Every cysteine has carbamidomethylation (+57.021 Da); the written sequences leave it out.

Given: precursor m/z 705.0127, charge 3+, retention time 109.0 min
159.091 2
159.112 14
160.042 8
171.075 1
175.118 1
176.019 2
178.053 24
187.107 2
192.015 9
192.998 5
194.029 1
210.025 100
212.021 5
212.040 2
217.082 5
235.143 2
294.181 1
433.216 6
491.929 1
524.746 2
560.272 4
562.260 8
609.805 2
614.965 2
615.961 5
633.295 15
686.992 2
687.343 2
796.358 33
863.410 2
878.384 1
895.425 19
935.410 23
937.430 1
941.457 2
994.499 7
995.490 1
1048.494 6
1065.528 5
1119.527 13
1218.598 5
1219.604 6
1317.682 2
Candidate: KQEFEDSAIAVVYAENSGR - 99%
Modified residues: none; Error: +1.8 ppm; Matched intensity: 44%; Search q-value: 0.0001; Order not fixed by the main ion series: K1-A8, N16-S17
What each peak is: 175.118 y1; 433.216 y4; 524.746 b9++; 560.272 b10++; 562.260 y5; 609.805 b11++; 633.295 y6; 796.358 y7; 878.384 y8-NH3; 895.425 y8; 935.410 b8; 941.457 b17++; 994.499 y9; 1048.494 b9; 1065.528 y10; 1119.527 b10; 1218.598 b11; 1219.604 b11 iso1; 1317.682 b12

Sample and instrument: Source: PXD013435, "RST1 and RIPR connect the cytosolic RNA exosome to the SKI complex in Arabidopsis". The sample originates from Arabidopsis thaliana. Digestion of the proteins employed trypsin. The spectra were recorded on Q Exactive.